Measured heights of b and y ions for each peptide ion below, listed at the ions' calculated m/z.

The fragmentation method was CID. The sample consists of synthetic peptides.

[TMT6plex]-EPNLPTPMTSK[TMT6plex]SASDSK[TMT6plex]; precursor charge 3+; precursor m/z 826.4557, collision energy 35
(1794.967 | 1)(y13) (1596.867 | 3)(y11) (1368.773 | 1)(y9) (1267.726 | 2)(y8) (1210.634 | 2)(b9) (1180.694 | 2)(y7)
(1109.586 | 2)(b8) (1060.077 | 100)(y16²⁺) (1051.546 | 7)(b16²⁺) (1011.551 | 2)(y15²⁺) (1008.030 | 36)(b15²⁺) (954.529 | 11)(y14²⁺)
(950.516 | 4)(b14²⁺) (907.000 | 4)(b13²⁺) (897.987 | 63)(y13²⁺) (881.493 | 6)(b6) (871.482 | 2)(b12²⁺) (849.461 | 3)(y12²⁺)
(798.937 | 15)(y11²⁺) (780.445 | 3)(b5) (736.404 | 4)(y5) (684.890 | 8)(y9²⁺) (683.393 | 16)(b4) (665.367 | 5)(y4)
(634.367 | 5)(y8²⁺) (590.851 | 4)(y7²⁺) (578.335 | 3)(y3) (570.308 | 8)(b3) (463.308 | 36)(y2) (456.266 | 1)(b2)
(376.276 | 6)(y1) (359.213 | 25)(b1)

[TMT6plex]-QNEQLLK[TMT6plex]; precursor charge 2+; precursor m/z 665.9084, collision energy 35
(973.588 | 88)(y6) (955.541 | 75)(b6) (859.545 | 29)(y5) (842.457 | 80)(b5) (730.502 | 83)(y4) (729.373 | 63)(b4)
(602.444 | 74)(y3) (601.314 | 81)(b3) (489.360 | 67)(y2) (487.298 | 2)(y6²⁺) (472.272 | 31)(b2) (376.276 | 100)(y1)
(365.755 | 2)(y4²⁺) (358.229 | 47)(b1)

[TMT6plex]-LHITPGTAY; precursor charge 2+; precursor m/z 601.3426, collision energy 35
(1020.604 | 1)(b8) (949.567 | 2)(b7) (859.431 | 1)(y8) (848.519 | 3)(b6) (694.445 | 100)(b4) (609.288 | 5)(y6)
(593.397 | 14)(b3) (510.806 | 46)(b8²⁺) (508.240 | 76)(y5) (480.313 | 5)(b2) (475.287 | 10)(b7²⁺) (424.763 | 4)(b6²⁺)
(411.187 | 1)(y4) (396.252 | 1)(b5²⁺) (347.726 | 1)(b4²⁺) (343.254 | 2)(b1) (253.118 | 1)(y2) (182.081 | 1)(y1)

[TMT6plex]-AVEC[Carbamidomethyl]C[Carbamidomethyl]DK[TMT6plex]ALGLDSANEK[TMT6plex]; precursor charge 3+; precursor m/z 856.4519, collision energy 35
(1790.918 | 2)(b12) (1603.942 | 2)(y11) (1505.786 | 1)(b9) (1392.702 | 3)(b8) (1321.664 | 4)(b7) (1246.684 | 5)(y10)
(1175.647 | 8)(y9) (1134.074 | 5)(y16²⁺) (1096.540 | 17)(b16²⁺) (1084.540 | 14)(y15²⁺) (1062.563 | 24)(y8) (1032.019 | 11)(b15²⁺)
(1020.019 | 7)(y14²⁺) (1005.541 | 8)(y7) (974.997 | 9)(b14²⁺) (964.407 | 50)(b6) (940.003 | 10)(y13²⁺) (895.963 | 100)(b12²⁺)
(892.457 | 15)(y6) (838.449 | 22)(b11²⁺) (802.475 | 86)(y11²⁺) (781.907 | 25)(b10²⁺) (777.430 | 60)(y5) (753.396 | 36)(b9²⁺)
(696.854 | 27)(b8²⁺) (690.398 | 6)(y4) (689.349 | 3)(b4) (661.336 | 23)(b7²⁺) (619.361 | 9)(y3) (529.318 | 9)(b3)
(505.318 | 4)(y2) (400.276 | 6)(b2) (376.276 | 11)(y1) (301.207 | 8)(b1)

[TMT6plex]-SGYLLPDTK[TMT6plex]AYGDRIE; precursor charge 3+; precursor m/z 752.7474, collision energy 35
(1493.780 | 3)(y11) (1281.700 | 2)(y9) (998.549 | 3)(b14²⁺) (975.535 | 35)(b7) (970.520 | 6)(y15²⁺) (942.009 | 3)(y14²⁺)
(920.498 | 36)(b13²⁺) (862.985 | 4)(b12²⁺) (860.508 | 6)(b6) (834.474 | 8)(b11²⁺) (823.394 | 4)(y7) (803.936 | 3)(y12²⁺)
(763.455 | 16)(b5) (717.424 | 14)(b9²⁺) (698.867 | 8)(y10²⁺) (650.371 | 19)(b4) (641.354 | 100)(y9²⁺) (590.830 | 3)(y8²⁺)
(589.294 | 3)(y5) (537.287 | 10)(b3) (532.273 | 1)(y4) (417.246 | 15)(y3) (374.224 | 2)(b2) (317.202 | 1)(b1)

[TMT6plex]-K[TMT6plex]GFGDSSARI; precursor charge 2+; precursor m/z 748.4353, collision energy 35
(1208.668 | 3)(b8) (1137.630 | 1)(b7) (1050.598 | 1)(b6) (963.566 | 100)(b5) (909.442 | 11)(y9) (852.421 | 2)(y8)
(848.539 | 2)(b4) (791.518 | 3)(b3) (705.353 | 3)(y7) (682.888 | 39)(b9²⁺) (648.331 | 2)(y6) (644.450 | 3)(b2)
(604.837 | 5)(b8²⁺) (587.428 | 11)(b1) (569.319 | 4)(b7²⁺) (533.304 | 69)(y5) (525.803 | 1)(b6²⁺) (482.287 | 11)(b5²⁺)
(446.272 | 1)(y4)

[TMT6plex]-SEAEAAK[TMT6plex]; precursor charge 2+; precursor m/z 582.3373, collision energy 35
(847.472 | 39)(y6) (788.399 | 38)(b6) (718.430 | 100)(y5) (717.362 | 32)(b5) (647.393 | 61)(y4) (646.325 | 68)(b4)
(518.350 | 96)(y3) (517.282 | 44)(b3) (447.313 | 59)(y2) (446.245 | 74)(b2) (424.240 | 1)(y6²⁺) (376.276 | 52)(y1)
(317.202 | 18)(b1)

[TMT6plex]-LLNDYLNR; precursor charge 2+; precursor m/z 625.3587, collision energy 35
(1075.599 | 11)(b7) (961.556 | 12)(b6) (907.463 | 15)(y7) (848.472 | 13)(b5) (794.379 | 7)(y6) (685.408 | 97)(b4)
(680.336 | 3)(y5) (570.381 | 5)(b3) (565.309 | 100)(y4) (456.338 | 7)(b2) (402.246 | 2)(y3) (343.254 | 11)(b1)

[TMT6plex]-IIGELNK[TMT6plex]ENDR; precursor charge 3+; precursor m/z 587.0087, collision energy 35
(869.529 | 1)(b6) (792.953 | 100)(b10²⁺) (755.486 | 4)(b5) (735.440 | 9)(b9²⁺) (708.886 | 32)(y10²⁺) (678.419 | 23)(b8²⁺)
(652.344 | 9)(y9²⁺) (642.402 | 19)(b4) (613.897 | 6)(b7²⁺) (559.312 | 19)(y7²⁺) (533.231 | 1)(y4) (513.360 | 4)(b3)
(502.770 | 3)(y6²⁺) (456.338 | 8)(b2) (445.748 | 3)(y5²⁺) (404.189 | 8)(y3) (343.254 | 11)(b1) (175.119 | 6)(y1)

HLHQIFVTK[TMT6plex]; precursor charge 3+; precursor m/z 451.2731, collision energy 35
(875.489 | 4)(b7) (776.420 | 9)(b6) (723.460 | 22)(y4) (629.352 | 23)(b5) (576.392 | 39)(y3) (551.335 | 1)(y7²⁺)
(516.268 | 10)(b4) (488.772 | 26)(b8²⁺) (482.805 | 2)(y6²⁺) (477.323 | 81)(y2) (438.248 | 46)(b7²⁺) (418.776 | 2)(y5²⁺)
(388.714 | 100)(b6²⁺) (388.209 | 2)(b3) (376.276 | 39)(y1) (362.234 | 8)(y4²⁺) (315.180 | 46)(b5²⁺) (288.700 | 4)(y3²⁺)
(258.638 | 12)(b4²⁺) (251.150 | 1)(b2) (239.165 | 5)(y2²⁺)